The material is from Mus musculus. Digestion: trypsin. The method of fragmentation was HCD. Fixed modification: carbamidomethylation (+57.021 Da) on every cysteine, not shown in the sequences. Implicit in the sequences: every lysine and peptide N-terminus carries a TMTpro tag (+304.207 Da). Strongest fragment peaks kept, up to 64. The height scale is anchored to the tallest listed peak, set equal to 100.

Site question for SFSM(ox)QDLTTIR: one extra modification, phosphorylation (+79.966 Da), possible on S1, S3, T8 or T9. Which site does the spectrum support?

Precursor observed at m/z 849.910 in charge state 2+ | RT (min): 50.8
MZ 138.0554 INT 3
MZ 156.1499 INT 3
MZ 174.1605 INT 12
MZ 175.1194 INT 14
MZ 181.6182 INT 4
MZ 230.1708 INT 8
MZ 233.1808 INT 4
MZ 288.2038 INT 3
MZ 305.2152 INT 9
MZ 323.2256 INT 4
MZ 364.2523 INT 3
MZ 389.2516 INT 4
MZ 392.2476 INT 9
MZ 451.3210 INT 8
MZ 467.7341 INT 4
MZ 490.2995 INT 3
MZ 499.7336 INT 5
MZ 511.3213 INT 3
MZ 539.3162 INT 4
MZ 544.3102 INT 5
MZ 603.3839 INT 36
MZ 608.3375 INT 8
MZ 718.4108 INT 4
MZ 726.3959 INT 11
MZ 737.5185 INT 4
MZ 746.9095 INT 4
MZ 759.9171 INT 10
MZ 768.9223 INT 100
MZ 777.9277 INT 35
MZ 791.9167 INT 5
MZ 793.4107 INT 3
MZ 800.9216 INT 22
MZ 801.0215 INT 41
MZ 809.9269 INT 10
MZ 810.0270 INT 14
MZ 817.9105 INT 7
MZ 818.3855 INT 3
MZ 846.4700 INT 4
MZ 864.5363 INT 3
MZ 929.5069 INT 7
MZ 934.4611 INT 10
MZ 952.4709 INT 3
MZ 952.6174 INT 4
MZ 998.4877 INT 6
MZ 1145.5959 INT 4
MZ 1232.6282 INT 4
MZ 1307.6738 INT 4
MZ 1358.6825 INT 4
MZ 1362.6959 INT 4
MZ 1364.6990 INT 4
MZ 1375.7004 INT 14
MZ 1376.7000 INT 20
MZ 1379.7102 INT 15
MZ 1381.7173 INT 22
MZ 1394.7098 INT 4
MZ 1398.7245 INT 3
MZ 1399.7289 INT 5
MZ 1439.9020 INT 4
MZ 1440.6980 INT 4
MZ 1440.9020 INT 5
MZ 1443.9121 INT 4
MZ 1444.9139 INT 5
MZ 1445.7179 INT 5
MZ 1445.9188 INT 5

S3 is the modified position, so the peptide reads SFS(ph)M(ox)QDLTTIR. b(1) at 392.2476 and b(2) at 539.3162 will fit S3 but will not fit S1. Placement on S3 fits y(5) at 603.3839, y(6) at 718.4108 and y(7) at 846.4700; placement on T8 does not. y(5) at 603.3839, y(6) at 718.4108 and y(7) at 846.4700 will fit S3 but will not fit T9.

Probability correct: 99%
Annotation: y(1) (175.1194) | y(2) (288.2038) | intact tag (305.2152) | a(1) (364.2523) | y(3) (389.2516) | b(1) (392.2476) | y(4) (490.2995) | a(2) (511.3213) | b(2) (539.3162) | y(5) (603.3839) | b(3)-H3PO4 (608.3375) | y(6) (718.4108) | precursor-H3PO4^2+ (800.9216) | precursor-CH4SO^2+ (817.9105) | y(7) (846.4700) | y(8)-CH4SO (929.5069)